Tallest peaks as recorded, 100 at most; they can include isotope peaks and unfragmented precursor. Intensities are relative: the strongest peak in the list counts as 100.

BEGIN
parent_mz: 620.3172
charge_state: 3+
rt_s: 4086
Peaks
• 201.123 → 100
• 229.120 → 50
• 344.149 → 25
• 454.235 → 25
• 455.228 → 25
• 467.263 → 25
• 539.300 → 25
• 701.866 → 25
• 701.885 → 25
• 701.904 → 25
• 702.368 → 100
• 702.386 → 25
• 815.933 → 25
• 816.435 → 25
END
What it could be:
1) DLDLPQNVREGFTQAR (tentative)
Observed mass: 1857.930 Da
Explained peaks:
  201.123 a2
  229.120 b2
  344.149 b3
  701.866 y12++
  815.933 y14++
  816.435 y14++ isotope

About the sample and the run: organism=Chlamydomonas reinhardtii. Digestion enzyme: trypsin. MS/MS acquired on TripleTOF 5600.